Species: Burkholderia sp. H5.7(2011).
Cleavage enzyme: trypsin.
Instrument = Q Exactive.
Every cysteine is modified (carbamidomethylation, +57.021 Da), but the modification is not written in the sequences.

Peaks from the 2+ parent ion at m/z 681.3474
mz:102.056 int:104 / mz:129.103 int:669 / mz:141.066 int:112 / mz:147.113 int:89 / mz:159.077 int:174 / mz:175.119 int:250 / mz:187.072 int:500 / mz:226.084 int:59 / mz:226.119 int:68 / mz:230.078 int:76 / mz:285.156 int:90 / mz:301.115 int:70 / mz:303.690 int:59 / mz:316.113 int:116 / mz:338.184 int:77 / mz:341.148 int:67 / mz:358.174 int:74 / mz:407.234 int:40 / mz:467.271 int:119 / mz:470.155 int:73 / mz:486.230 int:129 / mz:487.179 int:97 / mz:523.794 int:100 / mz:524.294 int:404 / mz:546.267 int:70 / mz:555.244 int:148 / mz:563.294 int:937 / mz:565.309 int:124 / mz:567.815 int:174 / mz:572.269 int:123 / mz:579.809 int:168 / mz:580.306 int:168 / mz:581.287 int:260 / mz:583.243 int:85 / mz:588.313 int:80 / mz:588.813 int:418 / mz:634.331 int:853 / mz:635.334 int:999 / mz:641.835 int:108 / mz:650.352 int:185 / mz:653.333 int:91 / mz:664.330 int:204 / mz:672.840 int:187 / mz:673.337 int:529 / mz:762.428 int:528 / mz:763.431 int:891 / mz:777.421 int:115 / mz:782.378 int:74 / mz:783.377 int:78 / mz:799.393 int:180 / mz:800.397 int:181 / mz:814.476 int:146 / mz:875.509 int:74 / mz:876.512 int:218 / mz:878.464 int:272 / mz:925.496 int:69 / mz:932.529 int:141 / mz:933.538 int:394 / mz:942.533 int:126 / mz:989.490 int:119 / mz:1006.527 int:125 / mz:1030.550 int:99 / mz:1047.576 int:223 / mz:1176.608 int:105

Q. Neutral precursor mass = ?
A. The m/z less the proton mass (1.00728), all multiplied by 2, is 1360.680 Da.

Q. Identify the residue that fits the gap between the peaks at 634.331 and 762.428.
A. The difference is 128.097, which corresponds to lysine (K), residue mass 128.095.

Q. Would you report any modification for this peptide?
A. Modifications to report: none.

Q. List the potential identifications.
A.
1. GEENGLKAPQYR 99%

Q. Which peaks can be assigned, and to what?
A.
y4	563.294
y5	634.331
y6	762.428
b2	187.072
y1	175.119
parent-NH3(2+)	672.840
b8 isotope	800.397
b8	799.393
a2	159.077
y8	932.529
b3	316.113
immonium E	102.056
y9(2+)	523.794
b5	487.179
int. NGL	285.156
b6-NH3	583.243
y10(2+)	588.313
y2	338.184
y7	875.509
b8-NH3	782.378
b5-NH3	470.155
y4-NH3	546.267
int. ENG	301.115

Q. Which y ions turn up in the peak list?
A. y1, y2, y4, y5, y6, y7, y8, y9 and y10.

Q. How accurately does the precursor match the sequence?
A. A theoretical m/z of 681.3440 puts the error at +4.9 ppm.